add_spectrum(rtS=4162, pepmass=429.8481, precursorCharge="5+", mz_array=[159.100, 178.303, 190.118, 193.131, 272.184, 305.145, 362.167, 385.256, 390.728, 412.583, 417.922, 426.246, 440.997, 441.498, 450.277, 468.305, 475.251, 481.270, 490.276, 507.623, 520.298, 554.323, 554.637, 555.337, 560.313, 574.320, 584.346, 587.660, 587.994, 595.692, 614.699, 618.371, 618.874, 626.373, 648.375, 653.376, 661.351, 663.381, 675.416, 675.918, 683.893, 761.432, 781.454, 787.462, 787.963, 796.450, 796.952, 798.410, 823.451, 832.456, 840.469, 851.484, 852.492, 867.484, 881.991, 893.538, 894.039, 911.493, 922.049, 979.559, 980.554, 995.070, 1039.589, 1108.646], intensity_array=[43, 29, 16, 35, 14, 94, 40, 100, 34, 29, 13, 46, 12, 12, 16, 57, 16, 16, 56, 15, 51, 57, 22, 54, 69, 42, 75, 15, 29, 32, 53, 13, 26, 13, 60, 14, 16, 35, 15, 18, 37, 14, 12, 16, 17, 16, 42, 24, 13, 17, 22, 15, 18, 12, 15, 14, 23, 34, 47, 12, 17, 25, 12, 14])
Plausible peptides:
- TADGIVSHLKKQAGPASVPLR - almost certain
Mods: none | Chemical formula: C94H161N29O28 | Intensity explained: 71% | Bond coverage: 17 of 20 | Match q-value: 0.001 | Protein match: Protein disulfide-isomerase A3 (PDIA3, P30101) | Protein's organism: Homo sapiens | Measured neutral mass: 2144.204 Da | Residues the ladder does not order: T1-A2, G14-P15, V18-P19
Peak labels: 385.256 is y(3); 159.100 is z(1); 272.184 is z(2); 468.305 is z(4); 555.337 is z(5); 626.373 is z(6); 390.728 is z(8)++; 851.484 is z(9); 426.246 is z(9)++; 490.276 is z(10)++; 554.323 is z(11)++; 618.371 is z(12)++; 412.583 is z(12)+++; 450.277 is z(13)+++; 595.692 is z(17)+++; 614.699 is z(18)+++; 190.118 is c(2); 305.145 is c(3); 362.167 is c(4); 475.251 is c(5); 574.320 is c(6); 661.351 is c(7); 798.410 is c(8); 911.493 is c(9); 1039.589 is c(10); 520.298 is c(10)++; 584.346 is c(11)++; 648.375 is c(12)++; 683.893 is c(13)++; 507.623 is c(15)+++; 796.450 is c(16)++; 560.313 is c(17)+++; 663.381 is c(20)+++; 781.454 is z(8)+H; 852.492 is z(9)+H; 980.554 is z(10)+H; 1108.646 is z(11)+H

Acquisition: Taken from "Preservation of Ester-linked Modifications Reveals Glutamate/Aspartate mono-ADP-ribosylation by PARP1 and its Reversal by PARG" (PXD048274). The biological source of the sample is Homo sapiens. Experimental condition: strain: U2OS; material: cells; genotype: HPF1 knockout; treatment: hydrogen peroxide; dose: 2 mM; time: 10 min; extract: whole cell lysate, mono-ADP-ribose peptide enrichment. Proteins were subjected to digestion with trypsin. Setup: Orbitrap Fusion Lumos, ETD.